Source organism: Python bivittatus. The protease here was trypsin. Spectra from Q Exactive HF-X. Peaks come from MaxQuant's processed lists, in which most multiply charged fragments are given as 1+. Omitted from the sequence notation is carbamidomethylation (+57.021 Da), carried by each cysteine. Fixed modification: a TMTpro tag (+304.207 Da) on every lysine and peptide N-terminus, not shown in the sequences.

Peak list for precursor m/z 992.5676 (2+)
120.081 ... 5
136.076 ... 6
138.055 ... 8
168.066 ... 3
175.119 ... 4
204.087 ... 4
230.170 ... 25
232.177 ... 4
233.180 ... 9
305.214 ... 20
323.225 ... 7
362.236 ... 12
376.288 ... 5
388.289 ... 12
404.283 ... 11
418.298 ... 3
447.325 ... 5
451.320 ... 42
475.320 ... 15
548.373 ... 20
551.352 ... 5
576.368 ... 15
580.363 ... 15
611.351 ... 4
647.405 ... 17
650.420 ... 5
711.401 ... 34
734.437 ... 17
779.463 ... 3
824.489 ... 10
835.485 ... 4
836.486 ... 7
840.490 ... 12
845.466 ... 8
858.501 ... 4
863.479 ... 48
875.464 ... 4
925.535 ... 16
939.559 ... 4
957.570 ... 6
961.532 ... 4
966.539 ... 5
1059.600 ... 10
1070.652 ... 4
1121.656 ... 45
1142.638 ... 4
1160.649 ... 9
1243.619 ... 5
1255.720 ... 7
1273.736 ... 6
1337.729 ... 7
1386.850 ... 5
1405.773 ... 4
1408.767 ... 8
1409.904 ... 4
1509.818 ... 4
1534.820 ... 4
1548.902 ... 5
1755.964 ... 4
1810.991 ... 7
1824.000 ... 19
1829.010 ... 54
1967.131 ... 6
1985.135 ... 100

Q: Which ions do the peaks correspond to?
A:
305.214 → intact tag
362.236 → b1
447.325 → a2
451.320 → y1
475.320 → b2
548.373 → a3
576.368 → b3
580.363 → y2
647.405 → b4
711.401 → y3
734.437 → b5
824.489 → y4
835.485 → a6
845.466 → b6-H2O
863.479 → b6
925.535 → y5
1059.600 → b8
1121.656 → y7
1142.638 → b9-H2O
1160.649 → b9
1255.720 → b10-H2O
1273.736 → b10
1337.729 → y9
1408.767 → y10
1509.818 → y11

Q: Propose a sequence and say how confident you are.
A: GLTASEPVTIMEK (high, 99%)